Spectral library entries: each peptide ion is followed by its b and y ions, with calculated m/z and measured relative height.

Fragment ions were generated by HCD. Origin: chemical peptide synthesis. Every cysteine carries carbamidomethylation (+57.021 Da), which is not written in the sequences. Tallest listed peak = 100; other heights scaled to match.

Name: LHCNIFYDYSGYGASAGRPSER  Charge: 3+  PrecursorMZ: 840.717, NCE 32
175.119 25 y1
251.150 100 b2
411.181 17 b3
488.246 21 y4
525.224 9 b4
638.308 9 b5
647.810 8 y13^2
729.342 65 y14^2
786.856 13 y15^2
868.387 27 y16^2
941.921 50 y17^2
987.497 8 y10
998.463 18 y18^2
1055.485 42 y19^2
1063.467 5 b8
1135.500 96 y20^2
1457.677 5 y14

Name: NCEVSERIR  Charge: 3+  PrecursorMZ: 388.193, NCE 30
175.119 25 y1
222.656 8 y3^2
275.081 3 b2
287.177 5 y4^2
288.203 3 y2
330.693 49 y5^2
380.227 100 y6^2
444.304 1 y3
444.749 45 y7^2
524.764 21 y8^2
660.379 4 y5

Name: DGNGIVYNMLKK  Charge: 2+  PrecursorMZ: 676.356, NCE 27
147.113 13 y1
173.056 4 b2
275.208 10 y2
287.099 8 b3
344.120 38 b4
388.292 5 y3
448.257 2 y7^2
457.204 12 b5
504.799 2 y8^2
519.332 5 y4
533.310 11 y9^2
556.273 5 b6
590.331 11 y10^2
618.842 22 y11^2
633.375 13 y5
719.336 2 b7
796.439 47 y6
833.379 1 b8
895.507 100 y7
1008.591 14 y8
1065.613 20 y9
1077.503 2 b10

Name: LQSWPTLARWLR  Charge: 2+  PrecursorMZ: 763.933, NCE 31
175.119 100 y1
242.150 69 b2
329.182 49 b3
474.282 11 y3
506.806 38 y8^2
515.261 9 b4
599.846 21 y9^2
620.335 7 b10^2
643.362 24 y10^2
707.391 21 y11^2
713.362 8 b6
1012.605 49 y8
1053.584 14 b9
1239.663 10 b10
1352.747 37 b11

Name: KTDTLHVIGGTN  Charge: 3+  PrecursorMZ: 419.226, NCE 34
133.061 91 y1
173.092 1 b3^2
230.150 2 b2
234.108 5 y2
345.177 4 b3
348.687 100 b6^2
349.185 33 y7^2
398.222 35 b7^2
446.225 2 b4
454.764 6 b8^2
483.274 8 b9^2
511.785 8 b10^2
559.309 20 b5
560.304 5 y6
562.309 1 b11^2
696.367 46 b6
697.363 14 y7
795.436 18 b7
908.520 1 b8
1022.563 2 b10